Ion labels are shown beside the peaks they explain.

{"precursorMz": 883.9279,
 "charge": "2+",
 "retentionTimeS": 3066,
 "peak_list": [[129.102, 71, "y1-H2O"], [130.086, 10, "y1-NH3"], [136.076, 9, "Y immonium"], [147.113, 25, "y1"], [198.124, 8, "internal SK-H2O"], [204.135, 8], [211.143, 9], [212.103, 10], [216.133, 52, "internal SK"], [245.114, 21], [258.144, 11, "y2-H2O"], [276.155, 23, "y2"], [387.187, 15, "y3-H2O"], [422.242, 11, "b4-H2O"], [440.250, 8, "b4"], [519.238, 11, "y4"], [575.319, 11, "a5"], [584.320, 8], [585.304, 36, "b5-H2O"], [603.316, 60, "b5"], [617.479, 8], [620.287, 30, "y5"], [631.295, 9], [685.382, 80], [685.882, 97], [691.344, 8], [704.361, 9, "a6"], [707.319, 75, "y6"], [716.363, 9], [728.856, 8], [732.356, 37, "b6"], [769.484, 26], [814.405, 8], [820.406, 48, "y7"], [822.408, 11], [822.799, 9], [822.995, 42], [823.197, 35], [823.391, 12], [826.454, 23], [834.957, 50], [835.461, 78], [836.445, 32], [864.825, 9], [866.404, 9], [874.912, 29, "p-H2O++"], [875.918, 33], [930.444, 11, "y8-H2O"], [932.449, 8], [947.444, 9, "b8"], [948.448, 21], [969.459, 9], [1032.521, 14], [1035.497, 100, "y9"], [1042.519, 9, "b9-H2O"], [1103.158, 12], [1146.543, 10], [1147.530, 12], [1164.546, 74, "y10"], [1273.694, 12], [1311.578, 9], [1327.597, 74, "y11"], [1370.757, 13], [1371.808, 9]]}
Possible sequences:
1. [-17.0265]-QLSKYESQLSTNEEK, high, 99%
Mods: cyclisation to pyroglutamate on the N-terminus
Formula: C75H119N19O30
Monoisotopic mass: 1765.8370 Da
Error: +2.4 ppm
Backbone bonds with an ion: 9 of 14
Taxon: Homo sapiens

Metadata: The analysed material came from Homo sapiens. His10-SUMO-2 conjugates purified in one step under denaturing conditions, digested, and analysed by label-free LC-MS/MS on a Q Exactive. The sample: strain: U2OS; treatment: hydroxyurea; time: 24 h; extract: His10-SUMO-2 conjugate purification (denaturing). enzyme=trypsin. Dissociation method: HCD.